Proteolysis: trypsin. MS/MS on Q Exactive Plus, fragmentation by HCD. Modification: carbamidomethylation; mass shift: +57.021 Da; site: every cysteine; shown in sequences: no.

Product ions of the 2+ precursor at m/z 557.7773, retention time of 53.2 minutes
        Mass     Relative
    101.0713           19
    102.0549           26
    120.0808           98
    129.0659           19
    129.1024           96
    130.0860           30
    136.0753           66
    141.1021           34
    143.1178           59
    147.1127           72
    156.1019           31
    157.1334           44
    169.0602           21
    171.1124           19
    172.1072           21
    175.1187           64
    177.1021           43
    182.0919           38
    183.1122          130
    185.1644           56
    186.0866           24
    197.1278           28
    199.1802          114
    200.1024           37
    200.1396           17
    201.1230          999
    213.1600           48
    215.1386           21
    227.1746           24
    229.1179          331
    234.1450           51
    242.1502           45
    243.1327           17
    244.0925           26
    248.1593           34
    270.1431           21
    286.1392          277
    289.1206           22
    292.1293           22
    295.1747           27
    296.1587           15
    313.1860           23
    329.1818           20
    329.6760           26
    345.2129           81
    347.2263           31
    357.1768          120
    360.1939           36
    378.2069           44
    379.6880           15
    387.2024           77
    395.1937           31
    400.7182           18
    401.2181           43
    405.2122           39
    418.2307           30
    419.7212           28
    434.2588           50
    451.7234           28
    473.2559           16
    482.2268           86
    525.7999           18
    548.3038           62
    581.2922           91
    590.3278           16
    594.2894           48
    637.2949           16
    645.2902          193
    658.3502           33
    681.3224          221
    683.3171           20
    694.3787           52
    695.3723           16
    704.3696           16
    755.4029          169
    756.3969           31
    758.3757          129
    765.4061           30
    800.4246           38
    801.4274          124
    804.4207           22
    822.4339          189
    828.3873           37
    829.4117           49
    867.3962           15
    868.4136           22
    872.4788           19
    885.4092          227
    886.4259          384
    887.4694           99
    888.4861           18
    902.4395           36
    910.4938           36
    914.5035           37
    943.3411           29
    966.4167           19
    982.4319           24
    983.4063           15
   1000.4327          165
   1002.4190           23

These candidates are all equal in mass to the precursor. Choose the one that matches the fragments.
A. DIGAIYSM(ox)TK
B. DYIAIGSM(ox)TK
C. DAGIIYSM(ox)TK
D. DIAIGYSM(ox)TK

Answer A: DIGAIYSM(ox)TK.

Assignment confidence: near certain, 99%
Matched peaks: y1 = 147.11 | y2 = 248.16 | y3 = 395.19 | y4 = 482.23 | y5 = 645.29 | y6 = 758.38 | y6²⁺ = 379.69 | y7 = 829.41 | y8 = 886.43 | b2 = 229.12 | b3 = 286.14 | b4 = 357.18 | b8 = 867.40 | y1-H2O = 129.10 | y1-NH3 = 130.09 | y4-CH4SO = 418.23 | y5-CH4SO = 581.29 | y6-CH4SO = 694.38 | y8-CH4SO = 822.43 | y8-H2O = 868.41 | a2 = 201.12 | a4 = 329.18 | int. GA-CO = 101.07 | int. GA = 129.07 | int. IG-CO = 143.12 | int. IG = 171.11 | int. IGA = 242.15 | int. GAIY = 405.21 | Imm-Y = 136.08